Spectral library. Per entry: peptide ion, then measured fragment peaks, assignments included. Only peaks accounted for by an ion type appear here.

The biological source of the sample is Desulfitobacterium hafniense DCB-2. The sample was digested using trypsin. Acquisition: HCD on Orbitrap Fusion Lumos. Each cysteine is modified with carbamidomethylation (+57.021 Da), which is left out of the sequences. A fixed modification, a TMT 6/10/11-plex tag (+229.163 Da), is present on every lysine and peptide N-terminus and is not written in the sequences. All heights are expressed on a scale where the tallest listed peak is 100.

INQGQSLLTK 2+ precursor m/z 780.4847
186.09; 2 = internal QG / 201.12; 1 = internal SL / 230.17; 100 = cleaved tag /
243.11; 6 = internal NQ / 255.11; 2 = internal GQS-18 / 273.12; 2 = internal GQS /
300.13; 2 = internal NQG / 314.15; 1 = internal QGQ / 315.26; 24 = a1 /
343.26; 21 = b1 / 376.28; 21 = y1 / 428.19; 1 = internal NQGQ /
429.31; 4 = a2 / 457.30; 20 = b2 / 459.32; 2 = y2-18 /
477.33; 24 = y2 / 557.37; 11 = a3 / 572.40; 1 = y3-18 /
585.36; 13 = b3 / 590.41; 18 = y3 / 614.39; 2 = a4 /
642.38; 11 = b4 / 703.50; 9 = y4 / 742.45; 10 = a5 /
753.41; 2 = b5-17 / 770.44; 18 = b5 / 771.97; 6 = precursor-17^2 /
772.52; 2 = y5-18 / 790.53; 13 = y5 / 829.48; 8 = a6 /
839.46; 5 = b6-18 / 840.45; 3 = b6-17 / 857.47; 23 = b6 /
900.58; 1 = y6-18 / 901.56; 2 = y6-17 / 918.59; 4 = y6 /
942.56; 9 = a7 / 952.55; 5 = b7-18 / 953.53; 3 = b7-17 /
970.56; 16 = b7 / 975.61; 12 = y7 / 1055.65; 2 = a8 /
1066.62; 2 = b8-17 / 1083.64; 11 = b8 / 1086.64; 2 = y8-17 /
1103.67; 4 = y8 / 1184.69; 4 = b9 / 1200.69; 2 = y9-17 /
1217.71; 9 = y9
P(correct): 0.99

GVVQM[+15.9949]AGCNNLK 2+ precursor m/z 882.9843
133.04; 3 = Imm-C(cam) / 218.06; 4 = internal GC / 228.14; 4 = internal VQ /
229.09; 3 = internal NN / 230.17; 98 = cleaved tag / 259.20; 13 = a1 /
275.08; 3 = internal CN / 287.19; 63 = b1 / 342.18; 2 = internal NNL /
358.27; 86 = a2 / 376.28; 51 = y1 / 386.26; 100 = b2 /
389.13; 3 = internal CNN / 446.15; 3 = internal GCNN / 457.34; 45 = a3 /
485.33; 70 = b3 / 489.36; 24 = y2 / 585.40; 28 = y3-18 /
586.38; 5 = y3-17 / 603.41; 16 = y3 / 613.39; 68 = b4 /
696.43; 27 = b5-64 / 700.42; 5 = y4-17 / 717.45; 16 = y4 /
760.43; 4 = b5 / 767.47; 17 = b6-64 / 824.49; 12 = b7-64 /
850.99; 28 = precursor-64^2 / 860.46; 4 = y5-17 / 877.48; 8 = y5 /
917.48; 4 = y6-17 / 934.50; 24 = y6 / 984.52; 8 = b8-64 /
988.51; 5 = y7-17 / 1005.54; 26 = y7 / 1088.58; 23 = y8-64 /
1098.56; 11 = b9-64 / 1212.61; 14 = b10-64 / 1216.64; 10 = y9-64 /
1315.71; 8 = y10-64 / 1325.69; 5 = b11-64
P(correct): 0.99